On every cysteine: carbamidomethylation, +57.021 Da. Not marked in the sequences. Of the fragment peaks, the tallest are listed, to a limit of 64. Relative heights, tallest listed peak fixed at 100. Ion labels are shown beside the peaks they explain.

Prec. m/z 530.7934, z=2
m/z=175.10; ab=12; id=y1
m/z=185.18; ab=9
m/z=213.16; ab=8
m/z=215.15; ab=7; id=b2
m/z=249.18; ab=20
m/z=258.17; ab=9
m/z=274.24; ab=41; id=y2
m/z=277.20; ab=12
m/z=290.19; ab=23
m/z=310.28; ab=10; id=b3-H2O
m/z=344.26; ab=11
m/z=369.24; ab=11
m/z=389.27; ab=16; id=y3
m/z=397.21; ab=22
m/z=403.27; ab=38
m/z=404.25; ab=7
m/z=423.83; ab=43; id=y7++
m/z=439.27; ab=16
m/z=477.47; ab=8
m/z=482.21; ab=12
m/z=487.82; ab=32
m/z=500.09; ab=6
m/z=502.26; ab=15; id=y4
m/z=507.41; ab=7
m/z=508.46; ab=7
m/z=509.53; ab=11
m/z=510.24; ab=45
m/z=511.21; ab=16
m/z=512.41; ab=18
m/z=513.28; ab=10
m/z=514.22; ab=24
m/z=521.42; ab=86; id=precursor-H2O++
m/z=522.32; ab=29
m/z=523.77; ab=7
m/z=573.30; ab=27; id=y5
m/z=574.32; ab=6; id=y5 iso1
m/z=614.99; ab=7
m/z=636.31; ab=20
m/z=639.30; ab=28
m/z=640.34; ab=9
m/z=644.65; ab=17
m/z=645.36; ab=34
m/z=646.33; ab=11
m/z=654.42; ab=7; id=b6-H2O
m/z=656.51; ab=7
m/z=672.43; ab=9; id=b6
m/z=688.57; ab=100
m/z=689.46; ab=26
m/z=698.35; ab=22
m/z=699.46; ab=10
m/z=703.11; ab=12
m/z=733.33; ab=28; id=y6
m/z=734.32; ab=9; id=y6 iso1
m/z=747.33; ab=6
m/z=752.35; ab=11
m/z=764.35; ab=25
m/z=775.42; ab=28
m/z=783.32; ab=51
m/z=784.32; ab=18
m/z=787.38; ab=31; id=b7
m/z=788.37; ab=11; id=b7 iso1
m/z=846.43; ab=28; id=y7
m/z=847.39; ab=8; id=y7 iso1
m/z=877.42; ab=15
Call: LTLCAIDVR
Match confidence: firm
Next best: nothing close
Modifications: only the fixed ones
Calculated monoisotopic mass: 1059.5747 Da
Explained intensity: 31%
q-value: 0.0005
Observed mass: 1059.572 Da
Order taken from the database: L1-T2

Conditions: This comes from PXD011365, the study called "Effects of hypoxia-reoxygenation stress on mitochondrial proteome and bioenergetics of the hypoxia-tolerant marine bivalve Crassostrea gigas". Sample from Magallana gigas. Cleavage enzyme: trypsin. The fragment scans are low resolution (about ±0.5 m/z).